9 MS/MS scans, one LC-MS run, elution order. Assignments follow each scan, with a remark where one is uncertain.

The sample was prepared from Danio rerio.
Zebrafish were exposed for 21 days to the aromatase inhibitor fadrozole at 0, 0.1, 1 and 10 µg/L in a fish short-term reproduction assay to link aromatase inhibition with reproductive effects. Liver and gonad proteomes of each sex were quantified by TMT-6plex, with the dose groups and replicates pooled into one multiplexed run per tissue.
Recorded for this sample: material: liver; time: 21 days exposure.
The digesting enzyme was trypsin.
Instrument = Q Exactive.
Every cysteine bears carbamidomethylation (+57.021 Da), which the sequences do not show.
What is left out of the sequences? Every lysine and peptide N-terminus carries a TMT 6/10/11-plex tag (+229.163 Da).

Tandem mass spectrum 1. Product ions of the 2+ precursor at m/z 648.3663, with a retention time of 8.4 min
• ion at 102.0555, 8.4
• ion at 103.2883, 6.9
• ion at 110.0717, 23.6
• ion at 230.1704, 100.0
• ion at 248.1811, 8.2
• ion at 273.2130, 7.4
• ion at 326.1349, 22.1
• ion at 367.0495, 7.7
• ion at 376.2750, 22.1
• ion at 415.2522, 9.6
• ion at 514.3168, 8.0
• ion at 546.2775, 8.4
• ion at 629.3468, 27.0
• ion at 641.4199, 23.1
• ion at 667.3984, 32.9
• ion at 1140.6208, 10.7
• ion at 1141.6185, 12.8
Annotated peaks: {"376.2750": "y1 +K", "667.3984": "y3 +YQ", "415.2522": "b2 +AN", "514.3168": "b3 +V", "629.3468": "b4 +D", "273.2130": "a1", "230.1704": "cleaved tag"}
Proposed sequence: ANVDYQK [moderate]

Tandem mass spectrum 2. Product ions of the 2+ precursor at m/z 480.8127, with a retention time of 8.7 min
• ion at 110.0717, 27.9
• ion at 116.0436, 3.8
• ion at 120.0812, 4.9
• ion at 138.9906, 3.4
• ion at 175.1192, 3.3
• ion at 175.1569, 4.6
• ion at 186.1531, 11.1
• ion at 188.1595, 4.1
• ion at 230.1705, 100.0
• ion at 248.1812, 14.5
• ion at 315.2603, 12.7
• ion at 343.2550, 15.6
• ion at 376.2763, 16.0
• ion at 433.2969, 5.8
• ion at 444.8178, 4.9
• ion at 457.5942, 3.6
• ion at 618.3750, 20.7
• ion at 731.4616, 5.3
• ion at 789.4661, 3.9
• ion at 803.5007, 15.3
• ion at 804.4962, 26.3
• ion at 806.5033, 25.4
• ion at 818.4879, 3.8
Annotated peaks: no ion series assigned
Proposed sequence: no peptide assigned

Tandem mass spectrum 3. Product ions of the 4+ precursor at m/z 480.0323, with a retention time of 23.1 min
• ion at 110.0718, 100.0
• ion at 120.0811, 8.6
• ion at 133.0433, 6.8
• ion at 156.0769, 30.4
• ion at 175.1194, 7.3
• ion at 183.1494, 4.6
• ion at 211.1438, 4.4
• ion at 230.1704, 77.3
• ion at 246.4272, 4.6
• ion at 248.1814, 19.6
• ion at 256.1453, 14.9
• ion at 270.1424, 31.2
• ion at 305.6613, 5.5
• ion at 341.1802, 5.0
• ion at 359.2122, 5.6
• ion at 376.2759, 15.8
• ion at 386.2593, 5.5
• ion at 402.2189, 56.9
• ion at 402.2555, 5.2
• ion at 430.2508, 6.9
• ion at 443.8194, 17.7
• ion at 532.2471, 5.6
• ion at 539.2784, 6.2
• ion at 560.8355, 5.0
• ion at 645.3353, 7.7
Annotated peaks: no ion series assigned
Proposed sequence: not identified

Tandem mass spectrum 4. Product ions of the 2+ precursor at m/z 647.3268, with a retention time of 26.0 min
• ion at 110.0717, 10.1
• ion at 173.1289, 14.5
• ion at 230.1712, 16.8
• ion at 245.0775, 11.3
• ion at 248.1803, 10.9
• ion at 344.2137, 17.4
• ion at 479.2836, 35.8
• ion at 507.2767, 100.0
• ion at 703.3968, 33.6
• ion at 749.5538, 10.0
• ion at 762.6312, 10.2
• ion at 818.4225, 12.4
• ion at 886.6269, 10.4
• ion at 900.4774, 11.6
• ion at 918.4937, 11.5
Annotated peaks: no ion series assigned
Proposed sequence: no peptide assigned

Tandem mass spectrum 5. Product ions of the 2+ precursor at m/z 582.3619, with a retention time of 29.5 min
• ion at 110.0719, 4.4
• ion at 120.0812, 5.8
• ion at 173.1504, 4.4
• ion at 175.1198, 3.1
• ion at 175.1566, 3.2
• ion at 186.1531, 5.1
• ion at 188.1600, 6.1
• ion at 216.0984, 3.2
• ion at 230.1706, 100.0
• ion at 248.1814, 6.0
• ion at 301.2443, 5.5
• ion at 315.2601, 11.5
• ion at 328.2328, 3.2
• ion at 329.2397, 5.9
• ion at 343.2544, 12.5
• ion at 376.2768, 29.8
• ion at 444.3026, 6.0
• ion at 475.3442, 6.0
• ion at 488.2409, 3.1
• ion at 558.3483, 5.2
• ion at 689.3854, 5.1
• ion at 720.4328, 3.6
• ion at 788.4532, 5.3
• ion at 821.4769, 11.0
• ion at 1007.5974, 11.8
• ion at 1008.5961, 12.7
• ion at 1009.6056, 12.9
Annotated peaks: {"376.2768": "y1 +K", "475.3442": "y2 +V", "821.4769": "y6", "343.2544": "b1 +I", "689.3854": "b5", "788.4532": "b6 +V", "315.2601": "a1", "230.1706": "cleaved tag"}
Proposed sequence: IGM(ox)AAVK [low]

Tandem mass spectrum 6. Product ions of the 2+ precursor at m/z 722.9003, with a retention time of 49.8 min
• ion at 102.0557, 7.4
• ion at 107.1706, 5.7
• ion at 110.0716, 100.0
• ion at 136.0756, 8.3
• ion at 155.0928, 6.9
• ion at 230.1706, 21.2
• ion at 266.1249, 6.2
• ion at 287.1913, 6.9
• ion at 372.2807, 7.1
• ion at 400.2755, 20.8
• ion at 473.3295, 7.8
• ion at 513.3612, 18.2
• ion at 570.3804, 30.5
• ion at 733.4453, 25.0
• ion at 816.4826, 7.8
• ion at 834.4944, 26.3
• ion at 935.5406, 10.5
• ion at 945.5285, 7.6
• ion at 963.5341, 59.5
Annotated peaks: no ion series assigned
Proposed sequence: unidentified

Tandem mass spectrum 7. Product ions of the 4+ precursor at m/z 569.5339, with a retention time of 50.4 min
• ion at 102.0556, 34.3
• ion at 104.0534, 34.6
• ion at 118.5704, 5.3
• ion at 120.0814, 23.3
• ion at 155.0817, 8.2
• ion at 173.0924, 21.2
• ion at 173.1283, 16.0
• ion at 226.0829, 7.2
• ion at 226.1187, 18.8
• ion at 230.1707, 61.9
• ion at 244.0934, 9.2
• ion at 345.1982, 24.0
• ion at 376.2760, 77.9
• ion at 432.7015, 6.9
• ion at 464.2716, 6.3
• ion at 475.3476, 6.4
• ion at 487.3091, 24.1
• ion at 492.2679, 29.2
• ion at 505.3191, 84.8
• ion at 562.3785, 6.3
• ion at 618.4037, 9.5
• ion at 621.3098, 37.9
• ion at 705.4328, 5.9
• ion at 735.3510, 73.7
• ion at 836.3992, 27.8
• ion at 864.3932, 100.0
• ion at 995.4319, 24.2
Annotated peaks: no ion series assigned
Proposed sequence: unknown

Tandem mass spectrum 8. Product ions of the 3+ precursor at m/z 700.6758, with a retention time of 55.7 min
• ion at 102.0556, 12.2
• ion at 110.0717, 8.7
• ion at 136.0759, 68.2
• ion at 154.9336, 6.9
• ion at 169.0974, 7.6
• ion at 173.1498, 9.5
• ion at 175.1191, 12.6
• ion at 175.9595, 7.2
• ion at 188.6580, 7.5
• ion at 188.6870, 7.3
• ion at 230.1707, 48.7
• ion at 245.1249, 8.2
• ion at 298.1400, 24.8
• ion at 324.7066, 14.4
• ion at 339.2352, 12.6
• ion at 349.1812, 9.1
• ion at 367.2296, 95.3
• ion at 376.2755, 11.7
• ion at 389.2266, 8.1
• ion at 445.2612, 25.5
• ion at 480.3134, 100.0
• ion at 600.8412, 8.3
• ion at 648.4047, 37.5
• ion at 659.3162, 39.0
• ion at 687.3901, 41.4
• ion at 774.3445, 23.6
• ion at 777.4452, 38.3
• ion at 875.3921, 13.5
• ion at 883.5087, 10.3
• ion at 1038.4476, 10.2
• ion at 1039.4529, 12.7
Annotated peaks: no ion series assigned
Proposed sequence: no confident match

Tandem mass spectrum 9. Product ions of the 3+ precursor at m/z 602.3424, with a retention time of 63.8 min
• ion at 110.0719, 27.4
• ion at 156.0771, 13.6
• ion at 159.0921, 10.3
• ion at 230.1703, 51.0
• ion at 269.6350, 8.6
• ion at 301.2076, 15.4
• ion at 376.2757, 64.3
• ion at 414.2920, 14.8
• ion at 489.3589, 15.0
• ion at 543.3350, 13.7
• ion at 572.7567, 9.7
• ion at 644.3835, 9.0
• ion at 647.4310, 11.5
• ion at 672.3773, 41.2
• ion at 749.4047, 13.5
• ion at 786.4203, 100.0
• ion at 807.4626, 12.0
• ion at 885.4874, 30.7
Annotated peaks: no ion series assigned
Proposed sequence: unassigned